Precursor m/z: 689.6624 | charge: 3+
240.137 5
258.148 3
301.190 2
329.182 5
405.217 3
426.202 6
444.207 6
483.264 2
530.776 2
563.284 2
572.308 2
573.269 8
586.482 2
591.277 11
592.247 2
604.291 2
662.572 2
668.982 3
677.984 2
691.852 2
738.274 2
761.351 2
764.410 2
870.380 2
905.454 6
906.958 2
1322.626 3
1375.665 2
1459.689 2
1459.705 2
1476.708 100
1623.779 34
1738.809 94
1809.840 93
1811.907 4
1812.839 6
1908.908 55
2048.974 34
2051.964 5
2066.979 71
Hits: {"GTVADFPGFDERADAETLR": "fairly high"}
Mods: none
Chemical formula: C89H135N25O32
Cleavages seen: 7 of 18
From protein: Annexin A5 (ANXA5, P81287)
Matched peaks:
ion	m/z
b3-H2O	240.137
b3	258.148
a4	301.190
b4	329.182
b5-H2O	426.202
b5	444.207
y9^2	530.776
a6	563.284
y5-NH3	572.308
b6-H2O	573.269
b6	591.277
y11	1322.626
y13-NH3	1459.689
y13	1476.708
y14	1623.779
y15	1738.809
y16	1809.840
y17	1908.908
precursor	2066.979

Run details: The sample under study is from Bos taurus. Experimental condition: material: feces; setting: rewilded free-ranging herd, forest and coastal foraging; extract: microbial cell protein, in-gel tryptic digest. enzyme=trypsin. Measured on timsTOF Pro.